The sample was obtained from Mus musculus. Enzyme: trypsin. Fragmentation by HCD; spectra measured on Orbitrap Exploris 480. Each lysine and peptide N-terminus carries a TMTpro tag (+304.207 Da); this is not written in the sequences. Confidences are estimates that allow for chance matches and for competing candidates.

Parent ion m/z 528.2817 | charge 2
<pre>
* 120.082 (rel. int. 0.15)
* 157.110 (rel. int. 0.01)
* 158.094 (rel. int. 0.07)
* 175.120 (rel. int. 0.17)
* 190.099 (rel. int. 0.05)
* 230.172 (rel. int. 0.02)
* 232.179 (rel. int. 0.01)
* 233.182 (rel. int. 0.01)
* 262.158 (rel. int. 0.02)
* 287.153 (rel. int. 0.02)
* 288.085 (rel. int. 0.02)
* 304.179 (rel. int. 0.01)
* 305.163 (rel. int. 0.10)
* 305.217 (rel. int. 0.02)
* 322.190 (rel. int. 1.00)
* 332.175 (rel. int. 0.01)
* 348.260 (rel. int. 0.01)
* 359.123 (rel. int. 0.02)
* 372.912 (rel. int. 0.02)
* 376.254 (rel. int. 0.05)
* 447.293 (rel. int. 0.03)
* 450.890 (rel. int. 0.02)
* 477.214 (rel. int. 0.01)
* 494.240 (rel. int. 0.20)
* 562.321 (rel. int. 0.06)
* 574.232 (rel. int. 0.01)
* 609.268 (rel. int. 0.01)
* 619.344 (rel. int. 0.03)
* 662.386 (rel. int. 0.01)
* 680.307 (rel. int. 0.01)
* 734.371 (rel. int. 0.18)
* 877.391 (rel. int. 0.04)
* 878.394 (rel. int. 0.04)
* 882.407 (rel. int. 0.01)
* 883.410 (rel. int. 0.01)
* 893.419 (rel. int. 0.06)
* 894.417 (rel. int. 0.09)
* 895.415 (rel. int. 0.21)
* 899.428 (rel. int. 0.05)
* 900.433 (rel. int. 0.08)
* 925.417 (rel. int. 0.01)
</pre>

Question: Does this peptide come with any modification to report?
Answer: No, nothing to report.

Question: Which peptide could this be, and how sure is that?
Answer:
#1 AADGDFR | 99%

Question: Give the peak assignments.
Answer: 120.082 -> F immonium; 157.110 -> y1-H2O; 158.094 -> y1-NH3; 175.120 -> y1; 288.085 -> int(DGD); 304.179 -> y2-H2O; 305.163 -> y2-NH3; 305.217 -> intact tag; 322.190 -> y2; 348.260 -> a1; 359.123 -> int(ADGD); 376.254 -> b1; 447.293 -> b2; 477.214 -> y4-NH3; 494.240 -> y4; 562.321 -> b3; 609.268 -> y5; 619.344 -> b4; 680.307 -> y6; 734.371 -> b5

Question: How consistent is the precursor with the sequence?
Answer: The calculated m/z equals 528.2757; accordingly, the error equals +11.4 ppm.

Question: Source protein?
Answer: B-cell lymphoma/leukemia 11B (Bcl11b, Q99PV8), residues 510 to 516.

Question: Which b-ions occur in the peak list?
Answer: b1, b2, b3, b4 and b5.